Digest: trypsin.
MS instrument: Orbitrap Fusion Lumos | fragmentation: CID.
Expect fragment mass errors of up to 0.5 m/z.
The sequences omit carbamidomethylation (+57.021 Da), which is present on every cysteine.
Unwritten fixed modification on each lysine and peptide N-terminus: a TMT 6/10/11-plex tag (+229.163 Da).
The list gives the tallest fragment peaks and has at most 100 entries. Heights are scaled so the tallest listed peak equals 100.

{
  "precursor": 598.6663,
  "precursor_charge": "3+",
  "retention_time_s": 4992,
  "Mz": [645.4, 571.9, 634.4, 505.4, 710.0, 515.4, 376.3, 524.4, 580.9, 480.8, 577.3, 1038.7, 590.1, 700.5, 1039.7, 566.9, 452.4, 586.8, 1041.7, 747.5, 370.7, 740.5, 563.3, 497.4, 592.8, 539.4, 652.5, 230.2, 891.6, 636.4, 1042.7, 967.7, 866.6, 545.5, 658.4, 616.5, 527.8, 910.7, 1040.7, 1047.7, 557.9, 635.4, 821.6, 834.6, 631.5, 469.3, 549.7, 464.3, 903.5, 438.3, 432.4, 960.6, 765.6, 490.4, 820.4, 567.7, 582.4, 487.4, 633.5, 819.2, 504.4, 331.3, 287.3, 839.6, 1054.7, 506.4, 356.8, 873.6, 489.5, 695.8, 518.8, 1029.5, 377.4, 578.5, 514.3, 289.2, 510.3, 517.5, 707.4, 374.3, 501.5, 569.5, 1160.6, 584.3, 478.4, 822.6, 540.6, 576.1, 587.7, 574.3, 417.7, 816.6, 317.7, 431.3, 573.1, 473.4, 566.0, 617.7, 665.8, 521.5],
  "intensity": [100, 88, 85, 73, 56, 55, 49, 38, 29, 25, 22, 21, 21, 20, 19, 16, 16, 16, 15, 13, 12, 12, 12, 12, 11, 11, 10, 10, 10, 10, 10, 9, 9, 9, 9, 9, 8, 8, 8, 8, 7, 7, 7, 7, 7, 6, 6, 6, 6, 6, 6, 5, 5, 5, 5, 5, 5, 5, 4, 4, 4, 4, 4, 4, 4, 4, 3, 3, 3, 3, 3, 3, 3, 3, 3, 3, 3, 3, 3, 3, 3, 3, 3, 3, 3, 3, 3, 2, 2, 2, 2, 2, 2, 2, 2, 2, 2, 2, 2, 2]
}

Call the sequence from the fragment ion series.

A neutral mass of 1792.977 Da follows from the precursor at m/z 598.6663 with charge 3+.

Series: y; read from: C-terminus; start: water plus a proton (19.018):
y1 376.3: +357.3 = K(+229.16)
y2 505.4: +129.1 = E
y3 634.4: +129.0 = E
y4 747.5: +113.1 = L/I
y5 834.6: +87.1 = S
y6 891.6: +57.0 = G
y7 1054.7: +163.1 = Y
From: last y ion; to: whole peptide (MH+); difference: 739.3 = a gap (residues unknown)

b ladder, read from the N-terminal end, beginning with a proton (1.007):
b2 464.3: +463.3 = a gap that may be A + Y, or F + S, or H + P, or M(+15.99) + S, after taking off the terminal +229.16 (this step gives no order)
b3 577.3: +113.0 = L/I
b4 740.5: +163.2 = Y
b5 903.5: +163.0 = Y
b6 960.6: +57.1 = G
b7 1047.7: +87.1 = S
b8 1160.6: +112.9 = L/I
Spacing between the final b ion and MH+ minus water: 615.4 = a gap (residues unknown)

From these steps alone: <463.3>LYYGSLEEK. L is written for L/I.

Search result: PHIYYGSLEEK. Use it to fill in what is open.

463.3 = [TMT6plex]-PH (calculated 463.275)
Whole peptide: calculated 1792.977 Da, measured 1792.977.

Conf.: near certain
Identified fragments: b4^2 = 370.7, y1 = 376.3, y1 13C = 377.4, b5^2 = 452.4, b2 = 464.3, b6^2 = 480.8, y2-H2O = 487.4, y2 = 505.4, y2 13C = 506.4, b7-H2O^2 = 515.4, b7^2 = 524.4, y7^2 = 527.8, b8-H2O^2 = 571.9, b3 = 577.3, b3 13C = 578.5, b8^2 = 580.9, precursor-H2O^3 = 592.8, y3-H2O = 616.5, y3 = 634.4, y3 13C = 635.4, b9-H2O^2 = 636.4, b9^2 = 645.4, b10^2 = 710.0, b4 = 740.5, y4 = 747.5, y5 = 834.6, y6 = 891.6, b5 = 903.5, b6 = 960.6, b7-H2O = 1029.5, b7 = 1047.7, y7 = 1054.7, b8 = 1160.6